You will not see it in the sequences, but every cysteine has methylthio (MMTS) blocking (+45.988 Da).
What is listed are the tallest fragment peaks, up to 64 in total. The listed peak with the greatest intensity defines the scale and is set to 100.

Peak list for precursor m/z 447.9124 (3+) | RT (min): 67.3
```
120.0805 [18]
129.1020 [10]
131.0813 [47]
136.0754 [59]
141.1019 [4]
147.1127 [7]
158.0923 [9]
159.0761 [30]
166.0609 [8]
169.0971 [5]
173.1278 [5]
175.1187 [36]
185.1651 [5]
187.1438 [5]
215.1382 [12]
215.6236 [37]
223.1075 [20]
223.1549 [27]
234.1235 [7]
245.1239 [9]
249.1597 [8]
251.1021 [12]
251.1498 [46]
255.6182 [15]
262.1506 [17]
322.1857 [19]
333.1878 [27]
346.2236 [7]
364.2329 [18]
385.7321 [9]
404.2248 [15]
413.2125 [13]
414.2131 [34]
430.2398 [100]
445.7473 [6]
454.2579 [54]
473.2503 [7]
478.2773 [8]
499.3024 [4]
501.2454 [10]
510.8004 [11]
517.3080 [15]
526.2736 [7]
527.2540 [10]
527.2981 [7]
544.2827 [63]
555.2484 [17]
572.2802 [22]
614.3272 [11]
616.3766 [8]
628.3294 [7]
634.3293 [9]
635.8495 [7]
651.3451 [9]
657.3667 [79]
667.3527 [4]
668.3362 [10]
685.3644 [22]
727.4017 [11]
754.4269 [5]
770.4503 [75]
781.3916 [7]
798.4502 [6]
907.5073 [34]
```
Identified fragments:
a_2	131.0813
imm. Y	136.0754
int. PA-CO	141.1019
y_1-NH3	158.0923
b_2	159.0761
int. PA	169.0971
y_1	175.1187
y_4++	215.6236
int. SY-CO	223.1075
int. LH-CO	223.1549
y_2-NH3	245.1239
int. SY	251.1021
int. LH	251.1498
y_2	262.1506
y_3	333.1878
int. LHL	364.2329
y_7++	385.7321
y_4-NH3	413.2125
int. YLH	414.2131
y_4	430.2398
y_8-NH3++	445.7473
y_8++	454.2579
int. HLIN	478.2773
int. SYLH	501.2454
y_9++	510.8004
y_5-H2O	526.2736
y_5-NH3	527.2540
int. YLHL	527.2981
y_5	544.2827
b_5	572.2802
y_11++	635.8495
y_6	657.3667
b_6-H2O	667.3527
b_6	685.3644
y_7	770.4503
b_7	798.4502
y_8	907.5073
Shortlist:
#1 ASYLHLINPASR (99%)
Elemental formula: C60H96N18O17 | Monoisotopic mass: 1340.7201 Da | Error: -3.5 ppm | Matched intensity: 79% | Bonds covered: 11 of 11

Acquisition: The sample originates from Marchantia polymorpha. Peptides were produced with trypsin as the protease. Run on Orbitrap Exploris 480, fragmented with HCD.